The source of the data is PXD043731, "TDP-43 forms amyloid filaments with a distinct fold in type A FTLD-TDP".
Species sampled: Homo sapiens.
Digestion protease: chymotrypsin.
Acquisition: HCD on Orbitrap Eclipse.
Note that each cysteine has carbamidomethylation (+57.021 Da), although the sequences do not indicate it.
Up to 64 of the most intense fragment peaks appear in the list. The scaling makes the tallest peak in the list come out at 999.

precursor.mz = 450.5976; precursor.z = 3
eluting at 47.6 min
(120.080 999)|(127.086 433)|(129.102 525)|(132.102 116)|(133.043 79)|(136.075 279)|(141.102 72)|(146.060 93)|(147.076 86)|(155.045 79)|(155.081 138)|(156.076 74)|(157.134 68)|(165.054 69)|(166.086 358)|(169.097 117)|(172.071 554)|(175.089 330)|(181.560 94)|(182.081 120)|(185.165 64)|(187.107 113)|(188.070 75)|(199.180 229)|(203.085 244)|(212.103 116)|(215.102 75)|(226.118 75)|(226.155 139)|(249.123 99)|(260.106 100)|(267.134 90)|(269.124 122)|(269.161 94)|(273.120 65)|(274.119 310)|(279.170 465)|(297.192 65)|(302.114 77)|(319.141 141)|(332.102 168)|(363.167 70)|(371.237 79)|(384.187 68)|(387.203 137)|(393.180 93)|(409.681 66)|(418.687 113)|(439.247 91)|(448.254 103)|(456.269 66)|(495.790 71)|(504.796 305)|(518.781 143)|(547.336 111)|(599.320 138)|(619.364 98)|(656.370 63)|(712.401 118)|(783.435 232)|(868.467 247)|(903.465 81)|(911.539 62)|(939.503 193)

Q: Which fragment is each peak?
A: y1 (132.102) | y2 (269.161) | y3 (384.187) | y5 (599.320) | y6 (712.401) | y7 (783.435) | y8 (911.539) | y8²⁺ (456.269) | y9²⁺ (504.796) | y9-H2O²⁺ (495.790) | a2 (199.180)

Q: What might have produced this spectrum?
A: IIDPKAISKDHL
Posterior probability: 99%

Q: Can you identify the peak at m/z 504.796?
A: m/z 504.796: y9²⁺, the last 9 residues (PKAISKDHL), charge 2+.

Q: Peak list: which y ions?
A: y1, y2, y3, y5, y6, y7, y8 and y9.